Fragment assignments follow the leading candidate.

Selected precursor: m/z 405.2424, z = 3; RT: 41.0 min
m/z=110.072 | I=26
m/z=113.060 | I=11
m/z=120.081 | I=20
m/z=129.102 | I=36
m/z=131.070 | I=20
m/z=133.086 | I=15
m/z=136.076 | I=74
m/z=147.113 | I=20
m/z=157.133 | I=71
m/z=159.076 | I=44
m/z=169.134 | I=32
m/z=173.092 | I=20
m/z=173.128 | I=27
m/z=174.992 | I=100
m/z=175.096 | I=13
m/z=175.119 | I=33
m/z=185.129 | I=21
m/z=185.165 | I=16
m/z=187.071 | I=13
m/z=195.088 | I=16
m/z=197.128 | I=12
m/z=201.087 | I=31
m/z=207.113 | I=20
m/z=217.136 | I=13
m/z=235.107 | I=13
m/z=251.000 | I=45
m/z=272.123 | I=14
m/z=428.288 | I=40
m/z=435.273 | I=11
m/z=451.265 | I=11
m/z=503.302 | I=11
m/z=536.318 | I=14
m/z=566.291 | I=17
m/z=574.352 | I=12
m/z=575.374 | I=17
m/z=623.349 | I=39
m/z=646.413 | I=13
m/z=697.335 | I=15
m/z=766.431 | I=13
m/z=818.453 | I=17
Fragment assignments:
y1-H2O	129.102
y1	147.113
a2	157.133
b2	185.129
y5	574.352
Sequences that fit:
#1 AIAEAALAEVKK [highly likely]
Modifications: none; Calculated mass: 1212.7078 Da; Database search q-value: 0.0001; Species: Drosophila melanogaster; Observed mass: 1212.705 Da

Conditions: Organism(s): Drosophila melanogaster. Proteins were digested with trypsin. Fragmentation by HCD; spectra measured on Q Exactive.